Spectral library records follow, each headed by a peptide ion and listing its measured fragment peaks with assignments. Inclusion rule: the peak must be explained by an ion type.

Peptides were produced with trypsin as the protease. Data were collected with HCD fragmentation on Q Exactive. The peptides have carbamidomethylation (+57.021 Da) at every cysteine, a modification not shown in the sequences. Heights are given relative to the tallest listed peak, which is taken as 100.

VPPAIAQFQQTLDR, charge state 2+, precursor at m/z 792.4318
101.071 7 immonium Q
120.080 33 immonium F
141.102 10 internal-PA-CO
157.133 5 internal-AI-CO
158.092 3 y1-NH3+
169.097 28 internal-PA
169.133 65 a2+
175.118 34 y1+
185.129 5 internal-AI
195.111 10 internal-PP
197.128 40 b2+
200.103 7 internal-AQ
201.123 6 internal-LD-CO
229.117 3 internal-LD
266.149 22 internal-PPA
273.118 3 y2-NH3+
282.180 11 internal-PAI
290.146 3 y2+
294.181 3 b3+
353.217 7 internal-PAIA
365.217 7 b4+
379.233 15 internal-PPAI
386.199 2 y3-NH3+
450.267 3 internal-PPAIA
478.302 6 b5+
549.339 3 b6+
632.338 3 y5+
685.861 3 y12-NH3++
694.373 10 y12++
734.388 4 y13-NH3++
742.893 100 y13++
760.389 10 y6+
907.464 15 y7+
1035.515 14 y8+
1106.552 34 y9+
1219.636 10 y10+
1290.661 8 y11+
1387.724 34 y12+
ID confidence: 99%